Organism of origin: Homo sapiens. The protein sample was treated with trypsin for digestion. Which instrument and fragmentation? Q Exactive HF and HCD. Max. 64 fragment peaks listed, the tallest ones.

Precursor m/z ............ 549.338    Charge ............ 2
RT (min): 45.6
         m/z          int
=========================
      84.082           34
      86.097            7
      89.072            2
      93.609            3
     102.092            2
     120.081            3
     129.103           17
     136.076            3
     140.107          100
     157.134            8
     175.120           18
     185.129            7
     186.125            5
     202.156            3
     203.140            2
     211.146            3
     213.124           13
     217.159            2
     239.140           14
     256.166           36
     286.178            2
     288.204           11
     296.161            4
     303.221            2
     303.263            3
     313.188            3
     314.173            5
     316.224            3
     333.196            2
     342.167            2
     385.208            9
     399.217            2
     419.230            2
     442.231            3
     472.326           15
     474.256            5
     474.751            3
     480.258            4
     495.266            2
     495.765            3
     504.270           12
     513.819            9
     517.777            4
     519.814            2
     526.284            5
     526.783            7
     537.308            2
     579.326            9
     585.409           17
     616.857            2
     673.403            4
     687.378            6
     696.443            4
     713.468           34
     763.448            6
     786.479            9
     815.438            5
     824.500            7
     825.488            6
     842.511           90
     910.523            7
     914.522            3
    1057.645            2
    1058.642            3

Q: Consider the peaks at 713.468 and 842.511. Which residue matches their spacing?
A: Spacing 129.043 -> glutamate (E), residue mass 129.043.

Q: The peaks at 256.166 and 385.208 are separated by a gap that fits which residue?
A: A difference of 129.042 is observed; it matches glutamate (E), residue mass 129.043.

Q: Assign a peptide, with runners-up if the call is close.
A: {"AK[+56.0262]EQLK[+56.0262]IR": "probable, 90%"}

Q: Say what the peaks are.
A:
86.097  immonium L/I
175.120  y1
239.140  b2-17
256.166  b2
286.178  int. K[+56.0262]E-28
288.204  y2
296.161  int. K[+56.0262]E-18
314.173  int. K[+56.0262]E
385.208  b3
442.231  int. K[+56.0262]EQ
472.326  y3
513.819  y7^2+
585.409  y4
696.443  y5-17
713.468  y5
824.500  y6-18
825.488  y6-17
842.511  y6